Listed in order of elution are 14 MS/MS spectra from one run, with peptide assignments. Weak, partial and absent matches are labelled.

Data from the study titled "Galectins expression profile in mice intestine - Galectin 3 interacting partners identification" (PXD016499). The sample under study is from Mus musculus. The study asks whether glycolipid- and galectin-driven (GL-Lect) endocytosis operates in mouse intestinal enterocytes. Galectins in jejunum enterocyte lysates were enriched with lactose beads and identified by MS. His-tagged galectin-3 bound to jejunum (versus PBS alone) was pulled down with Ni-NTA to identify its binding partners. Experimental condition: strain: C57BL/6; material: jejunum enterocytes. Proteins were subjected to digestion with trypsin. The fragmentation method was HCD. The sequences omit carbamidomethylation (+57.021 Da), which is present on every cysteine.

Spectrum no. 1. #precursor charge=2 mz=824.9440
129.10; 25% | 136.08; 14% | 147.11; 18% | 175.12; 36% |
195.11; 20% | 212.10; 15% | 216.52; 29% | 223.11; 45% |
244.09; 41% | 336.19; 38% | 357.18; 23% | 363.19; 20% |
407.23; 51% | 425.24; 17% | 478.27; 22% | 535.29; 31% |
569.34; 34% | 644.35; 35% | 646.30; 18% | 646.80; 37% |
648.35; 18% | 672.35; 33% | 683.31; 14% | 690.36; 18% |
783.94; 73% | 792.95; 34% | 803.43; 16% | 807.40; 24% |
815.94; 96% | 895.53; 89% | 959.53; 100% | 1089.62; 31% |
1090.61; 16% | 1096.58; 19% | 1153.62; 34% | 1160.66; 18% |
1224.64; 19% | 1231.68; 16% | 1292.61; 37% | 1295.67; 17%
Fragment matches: 175.12: y(1) +R, 959.53: y(8), 1096.58: y(9) +H, 1153.62: y(10) +G, 1224.64: y(11) +A, 1295.67: y(12) +A, 648.35: y(12) 2+, 425.24: b(4), 690.36: b(7) +AGH, 895.53: y(8)-CH4SO, 1089.62: y(10)-CH4SO, 1160.66: y(11)-CH4SO, 223.11: b(2)-H2O, 336.19: b(3)-H2O, 407.23: b(4)-H2O, 478.27: b(5)-H2O, 535.29: b(6)-H2O, 672.35: b(7)-H2O, 792.95: precursor-CH4SO 2+, 815.94: precursor-H2O 2+
Possible identities: {"(ac)-TPIAAGHPSM(ox)NLLLR": 0.35}

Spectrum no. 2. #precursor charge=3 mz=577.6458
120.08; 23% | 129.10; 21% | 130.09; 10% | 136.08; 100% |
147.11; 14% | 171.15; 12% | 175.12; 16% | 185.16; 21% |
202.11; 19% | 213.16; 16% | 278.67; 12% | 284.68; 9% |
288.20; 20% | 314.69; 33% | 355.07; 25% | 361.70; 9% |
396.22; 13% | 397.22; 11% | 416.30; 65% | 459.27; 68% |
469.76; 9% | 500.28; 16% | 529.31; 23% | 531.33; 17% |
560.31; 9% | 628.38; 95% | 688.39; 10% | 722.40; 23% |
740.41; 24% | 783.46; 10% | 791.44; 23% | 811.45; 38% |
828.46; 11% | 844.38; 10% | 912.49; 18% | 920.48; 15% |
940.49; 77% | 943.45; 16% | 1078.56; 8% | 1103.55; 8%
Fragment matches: 147.11: y(1) +K, 416.30: y(3) +LR, 531.33: y(4) +D, 628.38: y(5) +P, 314.69: y(5) 2+, 791.44: y(6) +Y, 396.22: y(6) 2+, 920.48: y(7) +E, 1078.56: y(9) +SA, 459.27: b(3) +(+26)-RLY, 278.67: b(4) 2+ +P, 740.41: b(6) +PS, 811.45: b(7) +A, 940.49: b(8) +E, 1103.55: b(9) +Y, 129.10: y(1)-H2O, 130.09: y(1)-NH3, 722.40: b(6)-H2O, 361.70: b(6)-H2O 2+, 397.22: b(7)-H2O 2+, 783.46: a(7), 912.49: a(8), 136.08: imm Y
Possible identities: {"(+26)-RLYPPSAEYPDLRK": 0.80}

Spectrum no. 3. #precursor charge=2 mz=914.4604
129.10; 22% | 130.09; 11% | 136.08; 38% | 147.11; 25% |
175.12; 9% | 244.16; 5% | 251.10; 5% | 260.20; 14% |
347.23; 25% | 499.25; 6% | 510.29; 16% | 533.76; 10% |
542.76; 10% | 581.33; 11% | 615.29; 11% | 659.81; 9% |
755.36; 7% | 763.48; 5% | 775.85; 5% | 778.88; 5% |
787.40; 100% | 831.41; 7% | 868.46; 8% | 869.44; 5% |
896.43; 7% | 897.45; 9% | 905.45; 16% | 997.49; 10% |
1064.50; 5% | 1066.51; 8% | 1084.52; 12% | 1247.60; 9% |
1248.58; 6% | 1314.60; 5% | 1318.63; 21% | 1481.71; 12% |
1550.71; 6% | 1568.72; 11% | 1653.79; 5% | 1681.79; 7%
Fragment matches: 147.11: y(1) +K, 260.20: y(2) +L, 347.23: y(3) +S, 510.29: y(4) +Y, 581.33: y(5) +A, 831.41: y(7) +SY, 787.40: y(13) 2+, 755.36: b(6), 868.46: b(7) +L, 997.49: b(8) +E, 499.25: b(8) 2+, 1084.52: b(9) +S, 542.76: b(9) 2+, 1247.60: b(10) +Y, 1318.63: b(11) +A, 659.81: b(11) 2+, 1481.71: b(12) +Y, 1568.72: b(13) +S, 1681.79: b(14) +L, 129.10: y(1)-H2O, 130.09: y(1)-NH3, 778.88: y(13)-NH3 2+, 1066.51: b(9)-H2O, 533.76: b(9)-H2O 2+, 615.29: b(10)-H2O 2+, 1550.71: b(13)-H2O, 775.85: b(13)-H2O 2+, 905.45: precursor-H2O 2+, 251.10: int. SY, 136.08: imm Y
Possible identities: {"(+26)-IDTRNELESYAYSLK": 0.35}

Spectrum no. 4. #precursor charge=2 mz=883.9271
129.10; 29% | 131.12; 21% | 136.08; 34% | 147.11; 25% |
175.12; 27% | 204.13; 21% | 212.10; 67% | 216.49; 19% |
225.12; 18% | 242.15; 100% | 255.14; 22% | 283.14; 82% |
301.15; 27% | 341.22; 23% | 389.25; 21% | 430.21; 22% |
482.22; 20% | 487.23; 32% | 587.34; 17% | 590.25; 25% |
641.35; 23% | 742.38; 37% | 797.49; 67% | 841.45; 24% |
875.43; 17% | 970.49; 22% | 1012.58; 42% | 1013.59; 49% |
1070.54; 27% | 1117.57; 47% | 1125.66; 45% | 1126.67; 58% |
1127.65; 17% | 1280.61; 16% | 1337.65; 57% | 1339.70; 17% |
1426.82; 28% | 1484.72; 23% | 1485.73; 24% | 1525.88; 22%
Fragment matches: 175.12: y(1) +R, 389.25: y(3) +IT, 742.38: y(6) +THD, 841.45: y(7) +V, 970.49: y(8) +E, 1117.57: y(9) +F, 1337.65: y(11) +GY, 1484.72: y(12) +F, 212.10: b(3) +(+26)-GAG, 283.14: b(4) +A, 430.21: b(5) +F, 487.23: b(6) +G, 255.14: a(4), 136.08: imm Y, 1485.73: y(12) 13C
Possible identities: {"(+26)-GAGAFGYFEVTHDITR": 0.85}
PTMs: an acetaldehyde adduct on the N-terminus
Monoisotopic mass: 1765.8424 Da
Mass error: -1.5 ppm
Backbone bonds with an ion: 10 of 15
Residues the ladder does not order: G1-G3, T11-D13, I14-T15

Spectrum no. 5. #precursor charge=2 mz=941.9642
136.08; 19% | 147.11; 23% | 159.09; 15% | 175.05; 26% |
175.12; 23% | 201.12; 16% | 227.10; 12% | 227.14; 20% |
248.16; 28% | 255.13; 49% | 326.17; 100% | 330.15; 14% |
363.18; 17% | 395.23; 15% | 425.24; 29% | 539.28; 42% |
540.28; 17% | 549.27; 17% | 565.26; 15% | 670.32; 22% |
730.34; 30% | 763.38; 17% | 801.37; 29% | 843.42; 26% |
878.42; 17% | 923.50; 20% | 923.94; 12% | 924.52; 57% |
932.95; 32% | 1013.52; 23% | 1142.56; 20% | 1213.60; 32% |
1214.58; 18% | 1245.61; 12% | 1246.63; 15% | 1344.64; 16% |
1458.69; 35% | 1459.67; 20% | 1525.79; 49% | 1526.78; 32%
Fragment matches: 147.11: y(1) +K, 248.16: y(2) +T, 730.34: y(6), 843.42: y(7) +I, 1013.52: y(9) +GI, 1142.56: y(10) +E, 1213.60: y(11) +A, 1344.64: y(12) +M, 1458.69: y(13) +N, 255.13: b(2) +(+26)-VE, 326.17: b(3) +A, 425.24: b(4) +V, 539.28: b(5) +N, 670.32: b(6) +M, 227.14: a(2), 932.95: precursor-H2O 2+
Possible identities: {"(+26)-VEAVNMAEGIIHDTETK": 0.90}
PTMs: an acetaldehyde adduct on the N-terminus
Monoisotopic mass: 1881.9142 Da
Mass error: -0.2 ppm
Backbone bonds with an ion: 11 of 16
Protein match: Stress-70 protein, mitochondrial (Hspa9, P38647)
Protein's organism: Mus musculus
Residues the ladder does not order: V1-E2, G9-I10, H12-E15

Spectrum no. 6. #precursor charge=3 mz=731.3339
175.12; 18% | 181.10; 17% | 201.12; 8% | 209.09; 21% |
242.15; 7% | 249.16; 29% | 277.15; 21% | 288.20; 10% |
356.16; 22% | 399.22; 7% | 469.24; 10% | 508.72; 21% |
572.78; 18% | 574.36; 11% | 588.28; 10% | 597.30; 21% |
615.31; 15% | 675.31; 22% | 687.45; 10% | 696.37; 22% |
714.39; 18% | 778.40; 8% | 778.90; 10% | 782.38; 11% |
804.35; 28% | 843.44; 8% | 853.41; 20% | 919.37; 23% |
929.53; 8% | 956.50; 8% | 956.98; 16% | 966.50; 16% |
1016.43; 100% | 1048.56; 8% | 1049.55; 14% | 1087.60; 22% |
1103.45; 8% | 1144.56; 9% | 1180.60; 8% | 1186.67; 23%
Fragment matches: 175.12: y(1) +R, 588.28: y(4) +SYY, 675.31: y(5) +S, 804.35: y(6) +E, 919.37: y(7) +D, 1016.43: y(8) +P, 508.72: y(8) 2+, 615.31: b(5), 714.39: b(6) +V, 209.09: b(2)-H2O, 356.16: b(3)-H2O, 469.24: b(4)-H2O, 597.30: b(5)-H2O, 696.37: b(6)-H2O, 843.44: b(7)-H2O, 242.15: int. LQ
Possible identities: {"(ac)-SPFLQVFNNSPDESSYYR": 0.85}
PTMs: acetylation on the N-terminus
Monoisotopic mass: 2190.9858 Da
Mass error: -2.7 ppm
Backbone bonds with an ion: 8 of 17
Residues the ladder does not order: S1-Q5, F7-S10, S15-Y17

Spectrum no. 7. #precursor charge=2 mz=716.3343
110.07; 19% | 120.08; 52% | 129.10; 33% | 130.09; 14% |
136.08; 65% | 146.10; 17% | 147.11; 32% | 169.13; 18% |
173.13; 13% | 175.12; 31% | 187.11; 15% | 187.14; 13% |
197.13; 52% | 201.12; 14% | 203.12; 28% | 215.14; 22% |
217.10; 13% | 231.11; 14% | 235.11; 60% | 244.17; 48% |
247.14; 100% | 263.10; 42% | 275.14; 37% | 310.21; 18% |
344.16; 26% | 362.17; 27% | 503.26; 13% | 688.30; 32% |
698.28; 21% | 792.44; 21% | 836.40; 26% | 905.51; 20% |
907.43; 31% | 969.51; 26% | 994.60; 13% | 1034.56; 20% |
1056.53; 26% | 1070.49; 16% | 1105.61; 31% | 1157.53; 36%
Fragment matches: 147.11: y(1) +K, 244.17: y(2) +P, 503.26: y(4) +MQ, 836.40: y(7) +GFE, 907.43: y(8) +A, 1070.49: y(9) +Y, 1157.53: y(10) +S, 275.14: b(2) +(+26)-TF, 362.17: b(3) +S, 129.10: y(1)-H2O, 130.09: y(1)-NH3, 344.16: b(3)-H2O, 247.14: a(2), 217.10: int. FS-H2O, 235.11: int. FS, 120.08: imm F, 136.08: imm Y
Possible identities: {"(+26)-TFSYAGFEMQPK": 0.50}

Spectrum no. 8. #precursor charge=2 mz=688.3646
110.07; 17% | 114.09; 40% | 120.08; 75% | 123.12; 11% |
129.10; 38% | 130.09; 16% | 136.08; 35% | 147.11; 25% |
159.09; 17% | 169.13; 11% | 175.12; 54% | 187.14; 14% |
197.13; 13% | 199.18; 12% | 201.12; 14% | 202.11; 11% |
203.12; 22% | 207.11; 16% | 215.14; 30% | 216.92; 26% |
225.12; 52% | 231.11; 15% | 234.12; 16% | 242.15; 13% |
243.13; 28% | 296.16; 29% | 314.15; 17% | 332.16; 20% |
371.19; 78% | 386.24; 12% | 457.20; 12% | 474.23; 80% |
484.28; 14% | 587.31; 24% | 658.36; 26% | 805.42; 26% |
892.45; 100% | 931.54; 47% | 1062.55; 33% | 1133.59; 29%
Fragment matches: 175.12: y(1) +R, 474.23: y(4) +PSD, 587.31: y(5) +I, 658.36: y(6) +A, 805.42: y(7) +F, 892.45: y(8) +S, 1062.55: y(10) +GI, 1133.59: y(11) +A, 243.13: b(2) +(ac)-VT, 371.19: b(4) +AG, 484.28: b(5) +I, 457.20: y(4)-NH3, 225.12: b(2)-H2O, 296.16: b(3)-H2O, 114.09: a(1), 215.14: a(2), 201.12: int. IS, 242.15: int. AGI, 120.08: imm F
Possible identities: {"(ac)-VTAGISFAIPSDR": 0.90}
PTMs: acetylation on the N-terminus
Monoisotopic mass: 1374.7143 Da
Mass error: +0.2 ppm
Backbone bonds with an ion: 9 of 12
Residues the ladder does not order: V1-T2, P10-D12

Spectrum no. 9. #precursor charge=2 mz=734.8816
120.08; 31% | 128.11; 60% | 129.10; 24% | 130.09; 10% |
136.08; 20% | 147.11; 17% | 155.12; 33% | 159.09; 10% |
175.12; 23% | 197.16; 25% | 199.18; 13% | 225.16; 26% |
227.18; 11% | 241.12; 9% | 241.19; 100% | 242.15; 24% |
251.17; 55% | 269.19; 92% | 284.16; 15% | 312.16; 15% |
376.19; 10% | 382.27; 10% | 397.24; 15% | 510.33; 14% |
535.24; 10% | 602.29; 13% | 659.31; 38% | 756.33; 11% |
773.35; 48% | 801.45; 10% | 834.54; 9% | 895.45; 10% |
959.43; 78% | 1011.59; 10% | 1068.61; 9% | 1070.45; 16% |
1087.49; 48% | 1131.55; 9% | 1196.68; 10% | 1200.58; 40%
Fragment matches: 175.12: y(1) +R, 376.19: y(3) +SN, 602.29: y(5) +PE, 659.31: y(6) +G, 773.35: y(7) +N, 959.43: y(8) +W, 1087.49: y(9) +Q, 1200.58: y(10) +I, 269.19: b(2) +(ac)-LI, 382.27: b(3) +I, 510.33: b(4) +Q, 756.33: y(7)-NH3, 1070.45: y(9)-NH3, 535.24: y(9)-H2O 2+, 251.17: b(2)-H2O, 128.11: a(1), 241.19: a(2), 199.18: int. II-CO, 227.18: int. II, 242.15: int. IQ, 159.09: imm W
Possible identities: {"(ac)-LIIQWNGPESNR": 0.80}

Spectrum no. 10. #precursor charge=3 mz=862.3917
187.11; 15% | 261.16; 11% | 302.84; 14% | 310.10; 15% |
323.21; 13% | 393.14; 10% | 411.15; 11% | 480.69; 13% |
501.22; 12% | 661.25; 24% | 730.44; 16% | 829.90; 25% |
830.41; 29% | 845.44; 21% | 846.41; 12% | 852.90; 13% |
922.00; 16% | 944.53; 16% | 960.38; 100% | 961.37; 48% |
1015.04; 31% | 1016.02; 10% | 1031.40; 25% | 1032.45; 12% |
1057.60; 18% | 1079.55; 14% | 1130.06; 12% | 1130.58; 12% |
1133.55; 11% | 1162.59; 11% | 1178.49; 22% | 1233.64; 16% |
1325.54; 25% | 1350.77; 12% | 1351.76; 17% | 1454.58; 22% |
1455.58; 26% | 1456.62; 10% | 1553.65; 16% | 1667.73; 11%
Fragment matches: 501.22: y(4), 661.25: y(5) +C, 960.38: y(7) +PW(ox), 480.69: y(7) 2+, 1031.40: y(8) +A, 1178.49: y(9) +F, 1325.54: y(10) +F, 1454.58: y(11) +E, 1553.65: y(12) +V, 187.11: b(2) +VS, 1455.58: y(11) 13C
Possible identities: {"VSDTGSAGLMLVEFFAPW(ox)CGHCK": 0.35}

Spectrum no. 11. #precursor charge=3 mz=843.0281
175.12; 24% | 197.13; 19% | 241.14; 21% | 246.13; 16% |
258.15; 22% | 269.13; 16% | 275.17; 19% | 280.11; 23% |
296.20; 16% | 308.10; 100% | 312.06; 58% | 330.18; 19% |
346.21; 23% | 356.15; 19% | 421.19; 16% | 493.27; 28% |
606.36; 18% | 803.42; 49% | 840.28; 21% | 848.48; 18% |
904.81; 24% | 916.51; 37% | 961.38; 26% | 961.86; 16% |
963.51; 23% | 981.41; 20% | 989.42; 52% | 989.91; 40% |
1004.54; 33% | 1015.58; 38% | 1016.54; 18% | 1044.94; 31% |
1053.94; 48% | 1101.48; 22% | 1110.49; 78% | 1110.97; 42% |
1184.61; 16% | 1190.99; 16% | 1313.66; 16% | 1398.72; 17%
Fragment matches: 275.17: y(2) +QK, 346.21: y(3) +A, 493.27: y(4) +F, 606.36: y(5) +I, 848.48: y(7) +EL, 963.51: y(8) +D, 989.42: y(18) 2+, 1053.94: y(19) 2+ +E, 1110.49: y(20) 2+ +L, 308.10: b(2) +FC, 421.19: b(3) +L, 258.15: y(2)-NH3, 1044.94: y(19)-H2O 2+, 1101.48: y(20)-H2O 2+, 280.11: a(2)
Possible identities: {"FCLEGMEESGSEGLDELIFAQK plus a calcium ion in place of two protons (+37.947 Da), site not determined": 0.40}

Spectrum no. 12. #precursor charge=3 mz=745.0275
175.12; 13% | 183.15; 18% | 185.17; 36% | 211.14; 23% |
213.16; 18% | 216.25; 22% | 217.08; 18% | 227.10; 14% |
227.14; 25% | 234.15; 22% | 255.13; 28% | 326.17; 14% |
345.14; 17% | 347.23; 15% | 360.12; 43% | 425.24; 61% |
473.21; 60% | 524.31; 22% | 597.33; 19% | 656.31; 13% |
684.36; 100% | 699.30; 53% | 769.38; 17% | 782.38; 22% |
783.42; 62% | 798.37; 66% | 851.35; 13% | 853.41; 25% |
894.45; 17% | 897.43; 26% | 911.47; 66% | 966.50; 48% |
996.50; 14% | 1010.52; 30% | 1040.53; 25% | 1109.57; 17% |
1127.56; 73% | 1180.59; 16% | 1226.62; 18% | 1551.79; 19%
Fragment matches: 175.12: y(1) +R, 656.31: y(5), 255.13: b(2) +(+26)-VE, 851.35: b(7), 227.14: a(2)
Possible identities: {"(+26)-VEYFDNGIICNLIEHSQR": 0.40}

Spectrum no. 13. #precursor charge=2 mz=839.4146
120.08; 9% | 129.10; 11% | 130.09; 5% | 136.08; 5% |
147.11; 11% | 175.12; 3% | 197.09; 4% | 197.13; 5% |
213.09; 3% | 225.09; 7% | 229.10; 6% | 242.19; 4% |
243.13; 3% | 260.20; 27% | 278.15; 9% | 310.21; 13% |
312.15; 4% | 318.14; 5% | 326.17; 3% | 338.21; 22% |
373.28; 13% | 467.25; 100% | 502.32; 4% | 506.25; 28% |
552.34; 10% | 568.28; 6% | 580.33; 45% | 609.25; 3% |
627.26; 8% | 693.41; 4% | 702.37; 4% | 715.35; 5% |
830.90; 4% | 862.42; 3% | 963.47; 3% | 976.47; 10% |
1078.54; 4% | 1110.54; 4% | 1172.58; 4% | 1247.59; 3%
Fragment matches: 147.11: y(1) +K, 278.15: y(2) +M, 506.25: y(4) +PM, 702.37: y(6) +PV, 963.47: y(8) +FN, 1110.54: y(9) +F, 1247.59: y(10) +H, 318.14: b(3) +(ac)-FAG, 568.28: b(5) +LH, 715.35: b(6) +F, 862.42: b(7) +F, 976.47: b(8) +N, 1172.58: b(10) +PV, 129.10: y(1)-H2O, 130.09: y(1)-NH3, 830.90: precursor-NH3 2+, 120.08: imm F
Possible identities: {"(ac)-FAGLHFFNPVPMMK": 0.85}
PTMs: acetylation on the N-terminus
Monoisotopic mass: 1676.8207 Da
Mass error: -3.6 ppm
Backbone bonds with an ion: 9 of 13
Protein match: Hydroxyacyl-coenzyme A dehydrogenase, mitochondrial (Hadh, Q61425)
Protein's organism: Mus musculus
Residues the ladder does not order: F1-G3, P9-V10, P11-M12

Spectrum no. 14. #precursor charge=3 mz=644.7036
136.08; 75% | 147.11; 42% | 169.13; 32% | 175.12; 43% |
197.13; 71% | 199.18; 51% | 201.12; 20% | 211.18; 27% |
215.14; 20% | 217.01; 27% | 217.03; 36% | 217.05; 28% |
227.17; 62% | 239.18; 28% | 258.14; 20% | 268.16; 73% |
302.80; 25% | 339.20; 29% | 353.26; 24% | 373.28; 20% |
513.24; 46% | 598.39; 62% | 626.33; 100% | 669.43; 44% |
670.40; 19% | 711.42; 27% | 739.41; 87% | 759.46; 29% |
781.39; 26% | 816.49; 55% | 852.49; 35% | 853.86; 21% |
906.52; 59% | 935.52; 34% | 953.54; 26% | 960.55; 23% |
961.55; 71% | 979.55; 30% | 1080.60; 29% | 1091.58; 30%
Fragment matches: 147.11: y(1) +K, 373.28: y(3) +LL, 598.39: y(5) +PQ, 669.43: y(6) +A, 816.49: y(7) +F, 979.55: y(8) +Y, 1080.60: y(9) +T, 513.24: b(5), 626.33: b(6) +I, 739.41: b(7) +I, 852.49: b(8) +I, 953.54: b(9) +T, 935.52: b(9)-H2O, 197.13: int. IT-H2O, 199.18: int. II-CO, 215.14: int. IT, 227.17: int. II, 339.20: int. PQL, 136.08: imm Y
Possible identities: {"(ac)-RAGADIIITYFAPQLLK": 0.75}